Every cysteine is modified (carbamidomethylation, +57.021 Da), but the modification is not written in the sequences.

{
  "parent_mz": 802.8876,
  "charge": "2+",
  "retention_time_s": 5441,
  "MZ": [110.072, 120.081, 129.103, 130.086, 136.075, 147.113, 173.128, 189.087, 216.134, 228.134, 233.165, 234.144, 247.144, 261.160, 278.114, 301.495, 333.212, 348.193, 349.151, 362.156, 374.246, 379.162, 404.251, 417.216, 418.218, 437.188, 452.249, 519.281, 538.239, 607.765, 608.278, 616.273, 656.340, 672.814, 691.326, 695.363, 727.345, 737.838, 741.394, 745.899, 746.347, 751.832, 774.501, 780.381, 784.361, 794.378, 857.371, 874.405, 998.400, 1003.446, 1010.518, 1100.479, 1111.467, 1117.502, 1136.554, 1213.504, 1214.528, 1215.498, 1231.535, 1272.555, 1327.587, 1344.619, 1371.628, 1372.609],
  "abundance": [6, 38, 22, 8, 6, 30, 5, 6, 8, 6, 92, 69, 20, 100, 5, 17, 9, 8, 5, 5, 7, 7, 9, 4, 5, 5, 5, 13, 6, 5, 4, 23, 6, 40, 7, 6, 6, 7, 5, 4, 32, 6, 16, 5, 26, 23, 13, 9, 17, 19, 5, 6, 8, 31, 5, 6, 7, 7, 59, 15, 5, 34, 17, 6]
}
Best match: IFINNEW[Dioxidation]HDAVSK
Est. probability: 65%
Competing matches: LFINNEW[Dioxidation]HDAVSK - 25%
Neutral mass: 1603.761 Da
Explained peaks for the first candidate: 110.072 [imm H]; 120.081 [imm F]; 129.103 [y1-H2O]; 130.086 [y1-NH3]; 147.113 [y1]; 216.134 [y2-H2O]; 228.134 [int. IN]; 233.165 [a2]; 234.144 [y2]; 261.160 [b2]; 333.212 [y3]; 374.246 [b3]; 404.251 [y4]; 519.281 [y5]; 607.765 [y10-NH3 2+]; 616.273 [y10 2+]; 656.340 [y6]; 672.814 [y11 2+]; 737.838 [y12-NH3 2+]; 746.347 [y12 2+]; 794.378 [p-NH3 2+]; 857.371 [y7-NH3]; 874.405 [y7]; 1003.446 [y8]; 1100.479 [y9-NH3]; 1117.502 [y9]; 1213.504 [y10-H2O]; 1214.528 [y10-NH3]; 1231.535 [y10]; 1272.555 [b10]; 1327.587 [y11-NH3]; 1344.619 [y11]; 1371.628 [b11]

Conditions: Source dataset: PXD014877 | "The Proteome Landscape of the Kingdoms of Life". Conditions of this sample: organism: Gallus gallus; fraction: high-pH fraction 7. Digestion of the proteins employed trypsin. These are HCD spectra acquired on Q Exactive.